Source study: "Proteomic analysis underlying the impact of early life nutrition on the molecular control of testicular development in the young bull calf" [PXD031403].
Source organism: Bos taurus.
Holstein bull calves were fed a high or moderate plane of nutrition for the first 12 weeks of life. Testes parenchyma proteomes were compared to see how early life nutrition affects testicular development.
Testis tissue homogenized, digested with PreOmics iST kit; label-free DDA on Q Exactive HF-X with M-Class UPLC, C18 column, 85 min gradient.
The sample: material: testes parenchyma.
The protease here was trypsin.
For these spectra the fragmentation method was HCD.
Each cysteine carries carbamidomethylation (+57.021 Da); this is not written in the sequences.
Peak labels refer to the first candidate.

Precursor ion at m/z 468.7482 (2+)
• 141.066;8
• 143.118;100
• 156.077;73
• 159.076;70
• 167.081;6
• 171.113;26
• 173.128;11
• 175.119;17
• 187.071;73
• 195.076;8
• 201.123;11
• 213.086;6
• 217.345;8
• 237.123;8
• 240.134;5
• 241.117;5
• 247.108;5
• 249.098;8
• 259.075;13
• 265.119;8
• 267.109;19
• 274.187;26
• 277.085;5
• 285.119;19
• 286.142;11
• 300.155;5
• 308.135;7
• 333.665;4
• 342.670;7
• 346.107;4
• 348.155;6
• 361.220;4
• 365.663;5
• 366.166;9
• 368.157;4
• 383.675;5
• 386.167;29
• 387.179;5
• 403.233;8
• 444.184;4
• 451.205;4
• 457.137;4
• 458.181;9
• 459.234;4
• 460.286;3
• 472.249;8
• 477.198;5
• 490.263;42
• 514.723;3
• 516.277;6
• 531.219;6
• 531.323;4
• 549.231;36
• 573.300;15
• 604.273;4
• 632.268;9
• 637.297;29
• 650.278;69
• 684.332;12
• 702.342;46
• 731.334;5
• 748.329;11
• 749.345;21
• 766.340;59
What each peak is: 516.28 (y(5)); 308.14 (b(3)); 387.18 (b(8)-NH3²⁺)
Possible identities:
  [Acetyl]-AHGIPSQGK (highly likely, 85%)
  AHGIPSQGK[Acetyl] (less likely, 5%)
These differ only in where the modification sits.
Elemental formula: C40H65N13O13 | Theoretical neutral mass: 935.4825 Da | Matched intensity: 2% | Bond coverage: 2 of 8 | Order taken from the database: A1-G3, P5-K9
Probable second peptide in the scan: GIEM[Oxidation]SEVR (2+), giving 171.11 (b(2)); 175.12 (y(1)); 274.19 (y(2)); 300.16 (b(3)); 403.23 (y(3)); 490.26 (y(4)); 637.30 (y(5)); 766.34 (y(6))